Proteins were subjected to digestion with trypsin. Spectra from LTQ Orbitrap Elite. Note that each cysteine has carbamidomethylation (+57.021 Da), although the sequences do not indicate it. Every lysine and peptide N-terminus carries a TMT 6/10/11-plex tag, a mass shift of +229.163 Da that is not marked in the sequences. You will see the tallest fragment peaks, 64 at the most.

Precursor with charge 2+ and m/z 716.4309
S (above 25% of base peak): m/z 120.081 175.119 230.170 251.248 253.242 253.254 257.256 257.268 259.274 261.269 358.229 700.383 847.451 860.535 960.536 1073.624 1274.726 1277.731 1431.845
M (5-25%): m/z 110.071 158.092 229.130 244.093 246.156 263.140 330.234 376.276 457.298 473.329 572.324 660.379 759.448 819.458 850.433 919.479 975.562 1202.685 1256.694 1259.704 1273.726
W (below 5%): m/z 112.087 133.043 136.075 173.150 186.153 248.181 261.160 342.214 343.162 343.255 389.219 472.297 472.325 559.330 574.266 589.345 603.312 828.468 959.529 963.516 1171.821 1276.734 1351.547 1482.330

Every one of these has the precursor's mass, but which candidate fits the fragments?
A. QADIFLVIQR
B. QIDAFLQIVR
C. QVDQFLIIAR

Final answer: C, QVDQFLIIAR. b and y ions that find a matching peak: 2 for A, 2 for B and 12 for C.

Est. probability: 99%
Assignments:
whole tag: 230.170
b5: 847.451
y7: 860.535
b6: 960.536
precursor: 1431.845
b4: 700.383
y1: 175.119
b7: 1073.624
b1: 358.229
imm. F: 120.081
b3: 572.324
y8: 975.562
a1: 330.234
a5: 819.458
b2: 457.298
y1-NH3: 158.092
y2-NH3: 229.130
y2: 246.156
y4: 472.325
imm. R-NH3: 112.087
y3-NH3: 342.214
internal QFL: 389.219
internal VDQ: 343.162